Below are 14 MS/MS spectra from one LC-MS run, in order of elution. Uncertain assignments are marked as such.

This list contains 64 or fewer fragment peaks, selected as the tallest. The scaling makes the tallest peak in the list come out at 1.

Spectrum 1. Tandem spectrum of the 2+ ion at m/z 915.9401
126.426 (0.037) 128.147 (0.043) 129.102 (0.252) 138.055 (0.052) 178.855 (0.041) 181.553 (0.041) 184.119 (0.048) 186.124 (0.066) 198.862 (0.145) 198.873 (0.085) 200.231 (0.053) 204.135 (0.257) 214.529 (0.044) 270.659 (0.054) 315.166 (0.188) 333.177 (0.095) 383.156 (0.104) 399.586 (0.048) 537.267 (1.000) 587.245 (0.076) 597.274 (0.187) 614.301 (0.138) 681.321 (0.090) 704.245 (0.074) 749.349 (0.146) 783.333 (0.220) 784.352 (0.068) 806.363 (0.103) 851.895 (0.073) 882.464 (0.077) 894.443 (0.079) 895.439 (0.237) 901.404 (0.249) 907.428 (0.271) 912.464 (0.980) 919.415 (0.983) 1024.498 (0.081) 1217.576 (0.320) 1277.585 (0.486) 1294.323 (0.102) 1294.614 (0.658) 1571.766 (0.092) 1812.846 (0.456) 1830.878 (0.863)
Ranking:
* QGSQGRP(+15.99)GKP(+15.99)GPDGFEGK | speculative, 30%
Measured neutral mass: 1829.866 Da
Marked peaks: 204.135: y2; 333.177: y3; 537.267: y5; 749.349: y7; 806.363: y8; 919.415: y9; 1217.576: y12; 614.301: b6; 912.464: b9; 1294.614: b13; 129.102: y1-H2O; 186.124: y2-H2O; 315.166: y3-H2O; 901.404: y9-H2O; 597.274: b6-NH3; 895.439: b9-NH3; 1277.585: b13-NH3; 907.428: precursor-NH3 2+; 1830.878: precursor; 383.156: int P(+15.99)GPD; 587.245: int P(+15.99)GPDGF

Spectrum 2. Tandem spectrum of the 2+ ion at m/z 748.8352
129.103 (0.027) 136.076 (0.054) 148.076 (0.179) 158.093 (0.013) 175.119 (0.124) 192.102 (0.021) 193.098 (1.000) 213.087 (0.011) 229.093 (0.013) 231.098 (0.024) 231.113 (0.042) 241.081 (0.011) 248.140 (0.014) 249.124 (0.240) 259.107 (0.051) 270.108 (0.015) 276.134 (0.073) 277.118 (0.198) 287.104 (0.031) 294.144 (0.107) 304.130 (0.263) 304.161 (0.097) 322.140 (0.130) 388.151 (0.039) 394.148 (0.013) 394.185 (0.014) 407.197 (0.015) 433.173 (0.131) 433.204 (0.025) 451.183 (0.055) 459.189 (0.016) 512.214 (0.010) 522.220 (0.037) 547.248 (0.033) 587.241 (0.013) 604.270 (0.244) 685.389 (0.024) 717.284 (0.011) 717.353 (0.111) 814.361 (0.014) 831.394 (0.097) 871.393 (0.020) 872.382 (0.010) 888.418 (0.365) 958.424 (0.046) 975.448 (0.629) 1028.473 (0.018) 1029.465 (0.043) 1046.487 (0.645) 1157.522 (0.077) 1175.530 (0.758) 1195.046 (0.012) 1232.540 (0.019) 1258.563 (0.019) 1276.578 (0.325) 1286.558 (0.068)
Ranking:
* (+57.02)-YTEASGNLGNEER | fair, 80%
Measured neutral mass: 1495.656 Da
Marked peaks: 175.119: y1; 304.161: y2; 433.204: y3; 547.248: y4; 604.270: y5; 717.353: y6; 831.394: y7; 888.418: y8; 975.448: y9; 1046.487: y10; 1175.530: y11; 1276.578: y12; 322.140: b2; 451.183: b3; 522.220: b4; 158.093: y1-NH3; 587.241: y5-NH3; 407.197: y7-H2O 2+; 871.393: y8-NH3; 958.424: y9-NH3; 1028.473: y10-H2O; 1029.465: y10-NH3; 1157.522: y11-H2O; 1258.563: y12-H2O; 304.130: b2-H2O; 433.173: b3-H2O; 193.098: a1; 294.144: a2; 213.087: int TE-H2O; 231.098: int TE; 136.076: Imm-Y

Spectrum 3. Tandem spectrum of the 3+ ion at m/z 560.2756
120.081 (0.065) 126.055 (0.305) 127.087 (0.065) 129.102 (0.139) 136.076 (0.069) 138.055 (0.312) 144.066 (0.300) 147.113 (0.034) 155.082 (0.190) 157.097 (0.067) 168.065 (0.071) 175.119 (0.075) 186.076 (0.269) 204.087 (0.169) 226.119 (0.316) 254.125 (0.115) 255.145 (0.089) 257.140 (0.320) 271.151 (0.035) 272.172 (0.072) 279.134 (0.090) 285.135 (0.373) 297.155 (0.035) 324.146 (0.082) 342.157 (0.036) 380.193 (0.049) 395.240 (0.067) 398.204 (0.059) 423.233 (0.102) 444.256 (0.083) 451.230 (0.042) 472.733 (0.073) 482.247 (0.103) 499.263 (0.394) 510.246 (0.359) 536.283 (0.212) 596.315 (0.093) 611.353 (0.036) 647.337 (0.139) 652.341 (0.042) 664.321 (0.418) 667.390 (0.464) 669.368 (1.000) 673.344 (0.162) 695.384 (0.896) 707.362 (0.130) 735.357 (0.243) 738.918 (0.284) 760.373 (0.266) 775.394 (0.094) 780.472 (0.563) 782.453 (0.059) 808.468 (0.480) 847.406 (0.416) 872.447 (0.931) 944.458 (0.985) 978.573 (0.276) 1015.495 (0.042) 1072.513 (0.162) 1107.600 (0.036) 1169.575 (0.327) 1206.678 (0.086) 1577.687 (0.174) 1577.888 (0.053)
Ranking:
* HFGPAPGAPSSHTRPY | firm, 99%
Measured neutral mass: 1677.805 Da
Marked peaks: 279.134: y2; 536.283: y4; 673.344: y5; 760.373: y6; 847.406: y7; 944.458: y8; 472.733: y8 2+; 1015.495: y9; 1072.513: y10; 1169.575: y11; 285.135: b2; 342.157: b3; 510.246: b5; 664.321: b7; 735.357: b8; 324.146: b3-H2O; 257.140: a2; 707.362: a8; 226.119: int GPA; 297.155: int APGA; 482.247: int SHTR; 120.081: Imm-F; 136.076: Imm-Y

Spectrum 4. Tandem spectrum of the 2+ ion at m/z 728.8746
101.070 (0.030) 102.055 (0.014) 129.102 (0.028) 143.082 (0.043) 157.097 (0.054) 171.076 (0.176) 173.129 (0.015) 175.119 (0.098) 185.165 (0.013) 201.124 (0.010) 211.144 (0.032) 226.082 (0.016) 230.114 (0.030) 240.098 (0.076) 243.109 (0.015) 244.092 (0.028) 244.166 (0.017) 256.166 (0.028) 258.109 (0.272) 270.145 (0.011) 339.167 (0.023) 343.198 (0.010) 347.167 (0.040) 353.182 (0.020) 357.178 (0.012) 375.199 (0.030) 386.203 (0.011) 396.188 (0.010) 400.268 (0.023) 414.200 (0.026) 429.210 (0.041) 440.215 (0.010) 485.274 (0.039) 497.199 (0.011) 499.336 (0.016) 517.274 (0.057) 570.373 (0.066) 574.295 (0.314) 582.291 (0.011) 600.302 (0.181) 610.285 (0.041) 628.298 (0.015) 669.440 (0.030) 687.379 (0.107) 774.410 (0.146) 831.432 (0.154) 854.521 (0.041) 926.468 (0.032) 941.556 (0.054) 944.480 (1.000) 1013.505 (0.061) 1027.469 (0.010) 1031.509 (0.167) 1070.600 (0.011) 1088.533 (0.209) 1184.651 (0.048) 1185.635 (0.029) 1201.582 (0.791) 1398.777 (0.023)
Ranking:
* VGVP(+15.99)GSP(+15.99)GSIGGIGDR | good, 90%
Measured neutral mass: 1455.735 Da
Marked peaks: 175.119: y1; 347.167: y3; 517.274: y5; 574.295: y6; 687.379: y7; 774.410: y8; 831.432: y9; 944.480: y10; 1031.509: y11; 1088.533: y12; 1201.582: y13; 157.097: b2; 256.166: b3; 926.468: y10-H2O; 1013.505: y11-H2O; 129.102: a2; 143.082: int P(+15.99)G-CO; 171.076: int P(+15.99)G; 173.129: int SI-CO; 201.124: int SI; 240.098: int P(+15.99)GS-H2O; 258.109: int P(+15.99)GS; 270.145: int GVP(+15.99); 357.178: int VP(+15.99)GS

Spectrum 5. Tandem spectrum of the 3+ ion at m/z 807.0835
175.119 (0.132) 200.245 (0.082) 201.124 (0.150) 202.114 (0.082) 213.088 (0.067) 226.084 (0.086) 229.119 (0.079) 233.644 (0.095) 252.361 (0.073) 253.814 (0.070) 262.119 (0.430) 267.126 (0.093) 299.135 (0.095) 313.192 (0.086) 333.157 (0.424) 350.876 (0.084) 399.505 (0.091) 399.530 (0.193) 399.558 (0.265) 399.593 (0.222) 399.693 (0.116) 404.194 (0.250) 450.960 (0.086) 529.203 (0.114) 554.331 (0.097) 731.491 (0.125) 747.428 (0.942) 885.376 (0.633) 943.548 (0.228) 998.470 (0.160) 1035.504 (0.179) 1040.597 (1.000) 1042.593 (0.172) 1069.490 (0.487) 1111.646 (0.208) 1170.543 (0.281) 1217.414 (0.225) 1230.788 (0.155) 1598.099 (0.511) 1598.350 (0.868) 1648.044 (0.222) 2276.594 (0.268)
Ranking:
* FNAAVASNSQNTTAPPVPPHGIAR selected as M+2 | fair, 80%
* FNAAVASNSQN(+0.98)TTAPPVPPHGIAR selected as M+1 | speculative, 5%
Deamidation and a 13C precursor both add about 1 Da.
Measured neutral mass: 2418.229 Da (M+2 peak)
Marked peaks for the leading candidate: 175.119: y1; 747.428: y7; 943.548: y9; 1040.597: y10; 1111.646: y11; 262.119: b2; 333.157: b3; 404.194: b4

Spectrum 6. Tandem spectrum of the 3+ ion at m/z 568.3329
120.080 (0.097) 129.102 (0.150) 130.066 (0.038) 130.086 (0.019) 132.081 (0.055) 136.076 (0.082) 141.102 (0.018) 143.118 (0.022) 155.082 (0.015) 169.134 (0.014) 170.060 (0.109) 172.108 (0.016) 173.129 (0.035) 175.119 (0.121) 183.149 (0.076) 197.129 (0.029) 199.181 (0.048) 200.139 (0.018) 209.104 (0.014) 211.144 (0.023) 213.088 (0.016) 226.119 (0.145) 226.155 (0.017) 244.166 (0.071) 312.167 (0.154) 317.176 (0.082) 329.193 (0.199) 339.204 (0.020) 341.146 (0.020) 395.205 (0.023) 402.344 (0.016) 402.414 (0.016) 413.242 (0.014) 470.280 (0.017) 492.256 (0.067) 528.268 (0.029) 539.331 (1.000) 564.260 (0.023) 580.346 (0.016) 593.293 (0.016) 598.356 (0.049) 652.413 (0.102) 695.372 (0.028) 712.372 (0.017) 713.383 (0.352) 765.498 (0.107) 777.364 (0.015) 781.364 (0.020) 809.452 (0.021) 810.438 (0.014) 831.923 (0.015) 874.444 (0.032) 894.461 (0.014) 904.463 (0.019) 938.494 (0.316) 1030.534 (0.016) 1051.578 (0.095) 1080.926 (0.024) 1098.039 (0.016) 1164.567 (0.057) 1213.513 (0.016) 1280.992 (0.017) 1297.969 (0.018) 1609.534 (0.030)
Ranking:
* (+57.02)-KPTTIDPQLIPIPGR | speculative, 30%
* K(+57.02)PTTIDPQLIPIPGR | speculative, 5%
Localization is not certain.
Measured neutral mass: 1701.977 Da
Marked peaks for the leading candidate: 175.119: y1; 329.193: y3; 539.331: y5; 652.413: y6; 765.498: y7; 598.356: b5; 713.383: b6; 810.438: b7; 938.494: b8; 1051.578: b9; 312.167: y3-NH3; 580.346: b5-H2O; 695.372: b6-H2O; 155.082: int PG; 183.149: int IP-CO; 211.144: int IP; 213.088: int DP; 226.119: int PQ; 339.204: int PQL; 341.146: int DPQ; 413.242: int PTTI; 528.268: int PTTID

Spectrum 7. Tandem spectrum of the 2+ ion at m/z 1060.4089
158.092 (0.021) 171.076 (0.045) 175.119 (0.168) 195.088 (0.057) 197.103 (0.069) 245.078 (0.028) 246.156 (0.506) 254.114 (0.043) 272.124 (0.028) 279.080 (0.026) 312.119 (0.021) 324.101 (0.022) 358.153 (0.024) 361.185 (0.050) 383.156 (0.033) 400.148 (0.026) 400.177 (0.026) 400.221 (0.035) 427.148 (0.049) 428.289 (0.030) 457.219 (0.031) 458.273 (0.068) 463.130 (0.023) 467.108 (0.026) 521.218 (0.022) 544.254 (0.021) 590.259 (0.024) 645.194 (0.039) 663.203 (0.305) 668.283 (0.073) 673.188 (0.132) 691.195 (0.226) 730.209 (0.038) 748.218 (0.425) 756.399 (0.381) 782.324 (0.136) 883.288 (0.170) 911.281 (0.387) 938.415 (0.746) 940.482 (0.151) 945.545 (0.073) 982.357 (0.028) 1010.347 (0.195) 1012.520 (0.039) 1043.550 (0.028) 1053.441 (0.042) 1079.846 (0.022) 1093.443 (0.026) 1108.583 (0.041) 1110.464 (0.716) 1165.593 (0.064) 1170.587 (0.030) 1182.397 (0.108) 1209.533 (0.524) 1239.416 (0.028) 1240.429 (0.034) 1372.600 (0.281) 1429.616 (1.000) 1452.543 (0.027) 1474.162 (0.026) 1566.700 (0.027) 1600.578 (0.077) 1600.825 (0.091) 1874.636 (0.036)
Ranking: unknown
Measured neutral mass: 2118.803 Da

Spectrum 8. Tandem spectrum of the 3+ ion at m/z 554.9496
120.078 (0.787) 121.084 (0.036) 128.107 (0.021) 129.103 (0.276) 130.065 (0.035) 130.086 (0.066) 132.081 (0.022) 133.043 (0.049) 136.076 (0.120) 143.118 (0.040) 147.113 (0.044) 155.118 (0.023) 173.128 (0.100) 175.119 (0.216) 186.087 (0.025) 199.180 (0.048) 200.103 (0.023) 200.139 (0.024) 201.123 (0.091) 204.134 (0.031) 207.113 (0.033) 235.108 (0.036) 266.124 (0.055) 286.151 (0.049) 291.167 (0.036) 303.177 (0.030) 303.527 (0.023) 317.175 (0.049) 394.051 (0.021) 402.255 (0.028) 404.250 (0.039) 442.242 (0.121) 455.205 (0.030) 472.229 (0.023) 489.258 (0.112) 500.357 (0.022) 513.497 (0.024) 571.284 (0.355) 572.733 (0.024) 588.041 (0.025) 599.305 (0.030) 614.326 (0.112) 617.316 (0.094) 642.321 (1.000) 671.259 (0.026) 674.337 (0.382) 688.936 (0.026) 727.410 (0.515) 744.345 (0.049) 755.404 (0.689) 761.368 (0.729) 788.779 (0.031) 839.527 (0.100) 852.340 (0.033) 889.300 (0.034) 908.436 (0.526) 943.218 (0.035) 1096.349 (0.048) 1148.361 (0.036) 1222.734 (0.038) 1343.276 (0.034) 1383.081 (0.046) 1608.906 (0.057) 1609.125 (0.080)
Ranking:
* (+57.02)-RLDEAIFSGQWQR | fair, 70%
Measured neutral mass: 1661.827 Da
Marked peaks: 175.119: y1; 303.177: y2; 489.258: y3; 617.316: y4; 674.337: y5; 761.368: y6; 908.436: y7; 442.242: b3; 571.284: b4; 642.321: b5; 755.404: b6; 286.151: y2-NH3; 472.229: y3-NH3; 599.305: y4-H2O; 744.345: y6-NH3; 614.326: a5; 727.410: a6; 186.087: int GQ; 207.113: int FS-CO; 235.108: int FS; 120.078: Imm-F

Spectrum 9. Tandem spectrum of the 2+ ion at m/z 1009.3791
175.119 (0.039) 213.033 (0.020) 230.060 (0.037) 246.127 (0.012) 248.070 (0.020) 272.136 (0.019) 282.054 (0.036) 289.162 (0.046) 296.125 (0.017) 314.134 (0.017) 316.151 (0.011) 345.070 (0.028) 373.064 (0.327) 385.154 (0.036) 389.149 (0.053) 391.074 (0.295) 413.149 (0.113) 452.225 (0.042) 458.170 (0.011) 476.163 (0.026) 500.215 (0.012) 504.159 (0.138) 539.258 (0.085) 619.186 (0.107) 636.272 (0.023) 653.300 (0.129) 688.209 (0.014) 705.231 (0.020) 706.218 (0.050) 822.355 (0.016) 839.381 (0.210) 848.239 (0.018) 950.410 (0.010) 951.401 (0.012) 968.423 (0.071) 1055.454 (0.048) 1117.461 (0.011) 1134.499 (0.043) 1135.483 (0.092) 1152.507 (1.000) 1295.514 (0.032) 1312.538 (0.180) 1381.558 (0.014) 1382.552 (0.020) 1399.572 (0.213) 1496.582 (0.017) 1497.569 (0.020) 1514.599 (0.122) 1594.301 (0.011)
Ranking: no reliable match
Measured neutral mass: 2016.744 Da

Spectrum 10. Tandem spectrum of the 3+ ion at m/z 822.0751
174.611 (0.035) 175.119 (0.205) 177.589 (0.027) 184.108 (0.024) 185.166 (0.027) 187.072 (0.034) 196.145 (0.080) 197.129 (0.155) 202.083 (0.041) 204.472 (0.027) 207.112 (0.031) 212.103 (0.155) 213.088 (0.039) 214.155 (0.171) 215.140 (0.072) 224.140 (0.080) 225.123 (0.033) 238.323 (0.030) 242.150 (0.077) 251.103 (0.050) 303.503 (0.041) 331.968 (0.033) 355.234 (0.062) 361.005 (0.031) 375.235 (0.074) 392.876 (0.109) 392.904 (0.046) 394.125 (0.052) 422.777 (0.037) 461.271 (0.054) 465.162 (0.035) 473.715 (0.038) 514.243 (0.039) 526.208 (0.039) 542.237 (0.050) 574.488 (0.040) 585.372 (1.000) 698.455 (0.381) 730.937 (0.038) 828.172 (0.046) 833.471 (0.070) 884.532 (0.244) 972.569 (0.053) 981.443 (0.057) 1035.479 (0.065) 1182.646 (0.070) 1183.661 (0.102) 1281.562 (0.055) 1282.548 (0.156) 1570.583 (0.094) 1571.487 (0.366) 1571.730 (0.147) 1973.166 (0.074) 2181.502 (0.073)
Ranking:
* FQEHPNEVANDPNSWLPISIR selected as M+1 | good, 85%
Measured neutral mass: 2463.203 Da (M+1 peak)
Marked peaks: 175.119: y1; 375.235: y3; 585.372: y5; 698.455: y6; 884.532: y7; 542.237: b4; 981.443: b8; 1281.562: b11; 514.243: a4; 184.108: int PN-CO; 202.083: int NS; 212.103: int PN; 213.088: int DP

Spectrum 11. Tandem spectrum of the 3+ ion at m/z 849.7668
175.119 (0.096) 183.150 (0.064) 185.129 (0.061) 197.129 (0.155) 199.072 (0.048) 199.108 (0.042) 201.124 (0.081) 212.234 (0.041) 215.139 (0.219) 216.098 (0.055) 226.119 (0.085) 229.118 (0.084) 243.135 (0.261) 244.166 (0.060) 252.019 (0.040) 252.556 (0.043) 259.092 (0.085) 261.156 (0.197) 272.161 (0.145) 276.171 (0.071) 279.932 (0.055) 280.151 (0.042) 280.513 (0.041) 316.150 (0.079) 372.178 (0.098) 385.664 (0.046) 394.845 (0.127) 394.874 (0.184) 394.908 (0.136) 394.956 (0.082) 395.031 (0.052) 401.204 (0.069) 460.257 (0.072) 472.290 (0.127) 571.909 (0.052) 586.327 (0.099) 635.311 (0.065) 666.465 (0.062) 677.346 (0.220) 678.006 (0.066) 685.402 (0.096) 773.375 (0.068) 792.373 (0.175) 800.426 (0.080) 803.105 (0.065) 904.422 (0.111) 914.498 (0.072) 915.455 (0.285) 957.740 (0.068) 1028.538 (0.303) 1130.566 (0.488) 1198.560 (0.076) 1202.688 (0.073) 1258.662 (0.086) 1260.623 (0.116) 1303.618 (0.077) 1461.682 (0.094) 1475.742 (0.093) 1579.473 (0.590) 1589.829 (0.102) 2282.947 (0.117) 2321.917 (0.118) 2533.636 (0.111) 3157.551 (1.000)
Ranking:
* SALEELSLDPSFKPLQN(+0.98)STVENK | good, 90%
Measured neutral mass: 2546.279 Da
Marked peaks: 261.156: y2; 677.346: y6; 792.373: y7; 1130.566: y10; 1258.662: y11; 1589.829: y14; 272.161: b3; 401.204: b4; 1475.742: y13-NH3; 244.166: a3

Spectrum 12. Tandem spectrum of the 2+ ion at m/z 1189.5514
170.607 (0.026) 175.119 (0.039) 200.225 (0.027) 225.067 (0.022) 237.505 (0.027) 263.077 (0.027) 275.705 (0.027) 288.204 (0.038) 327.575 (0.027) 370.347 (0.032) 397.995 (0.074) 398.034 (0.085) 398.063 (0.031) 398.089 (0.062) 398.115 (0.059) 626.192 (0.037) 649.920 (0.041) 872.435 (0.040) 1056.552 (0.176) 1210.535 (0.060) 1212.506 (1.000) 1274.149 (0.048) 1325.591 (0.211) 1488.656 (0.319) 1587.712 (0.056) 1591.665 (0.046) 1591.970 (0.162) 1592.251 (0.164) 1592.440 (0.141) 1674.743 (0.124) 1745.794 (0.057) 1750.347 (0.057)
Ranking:
* LSWSSAASVYLPGGC(+57.02)FEFNER selected as M+1 | good, 90%
Measured neutral mass: 2377.088 Da (M+1 peak)
Marked peaks: 175.119: y1; 1212.506: y10; 1325.591: y11; 1488.656: y12; 1587.712: y13; 1674.743: y14; 1745.794: y15

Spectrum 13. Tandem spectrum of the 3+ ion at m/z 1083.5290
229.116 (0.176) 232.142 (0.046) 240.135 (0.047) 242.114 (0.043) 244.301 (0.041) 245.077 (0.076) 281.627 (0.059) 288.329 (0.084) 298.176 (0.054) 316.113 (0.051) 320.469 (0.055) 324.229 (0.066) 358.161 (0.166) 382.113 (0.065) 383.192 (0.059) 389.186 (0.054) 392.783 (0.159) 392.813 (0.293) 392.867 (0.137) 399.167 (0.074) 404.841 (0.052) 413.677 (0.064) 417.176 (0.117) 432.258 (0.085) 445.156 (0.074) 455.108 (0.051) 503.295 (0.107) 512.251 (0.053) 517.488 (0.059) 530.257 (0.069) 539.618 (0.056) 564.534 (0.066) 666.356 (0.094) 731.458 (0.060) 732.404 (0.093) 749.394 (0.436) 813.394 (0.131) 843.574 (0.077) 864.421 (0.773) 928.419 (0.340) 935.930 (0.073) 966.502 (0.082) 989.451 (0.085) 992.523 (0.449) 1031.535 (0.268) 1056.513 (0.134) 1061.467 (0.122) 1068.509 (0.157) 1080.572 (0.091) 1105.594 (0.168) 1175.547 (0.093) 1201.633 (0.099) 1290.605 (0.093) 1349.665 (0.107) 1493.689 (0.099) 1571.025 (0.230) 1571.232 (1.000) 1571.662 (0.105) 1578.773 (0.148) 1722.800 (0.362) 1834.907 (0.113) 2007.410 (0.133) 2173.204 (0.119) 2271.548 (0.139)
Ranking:
* EAFSLIDQNRDGFIDIEDLKDM(+15.99)YASLGR selected as M+1 | good, 85%
Measured neutral mass: 3247.565 Da (M+1 peak)
Marked peaks: 232.142: y2; 432.258: y4; 503.295: y5; 666.356: y6; 813.394: y7; 928.419: y8; 1056.513: y9; 1493.689: b13; 1834.907: b16; 749.394: y7-CH4SO; 864.421: y8-CH4SO; 992.523: y9-CH4SO; 1349.665: y12-CH4SO; 417.176: b4-H2O; 530.257: b5-H2O

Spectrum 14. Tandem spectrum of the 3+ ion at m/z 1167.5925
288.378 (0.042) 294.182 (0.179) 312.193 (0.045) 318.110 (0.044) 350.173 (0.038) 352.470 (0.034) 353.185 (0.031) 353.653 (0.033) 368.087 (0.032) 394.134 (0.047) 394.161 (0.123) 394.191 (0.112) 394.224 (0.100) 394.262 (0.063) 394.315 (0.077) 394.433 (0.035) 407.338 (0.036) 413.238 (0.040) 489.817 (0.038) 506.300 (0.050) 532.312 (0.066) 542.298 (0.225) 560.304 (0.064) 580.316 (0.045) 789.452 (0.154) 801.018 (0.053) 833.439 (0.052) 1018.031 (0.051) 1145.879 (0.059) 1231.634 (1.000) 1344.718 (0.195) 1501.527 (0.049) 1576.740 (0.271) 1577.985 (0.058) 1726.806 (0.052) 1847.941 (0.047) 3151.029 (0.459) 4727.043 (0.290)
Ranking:
* TPLTFPLSSSNTKDYFENLLPMAVTEAVNTAK selected as M+1 | tentative, 50%
* TPLTFPLSSSN(+0.98)TKDYFENLLPMAVTEAVNTAK | speculative, 30%
* TPLTFPLSSSNTKDYFEN(+0.98)LLPMAVTEAVNTAK | speculative, 5%
Deamidation and a 13C precursor both add about 1 Da.
Measured neutral mass: 3499.756 Da (M+1 peak)
Marked peaks for the leading candidate: 532.312: y5; 833.439: y8; 1231.634: y12; 1344.718: y13; 1847.941: y17; 312.193: b3; 413.238: b4; 560.304: b5; 294.182: b3-H2O; 542.298: b5-H2O

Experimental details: Species sampled: Schistosoma mansoni. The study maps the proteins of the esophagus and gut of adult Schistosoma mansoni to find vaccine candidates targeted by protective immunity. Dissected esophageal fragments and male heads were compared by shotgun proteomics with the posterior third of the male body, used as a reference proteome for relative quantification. Experimental condition: material: esophageal fragment; time: adult, 45 days after mouse infection. Proteins were proteolysed with trypsin.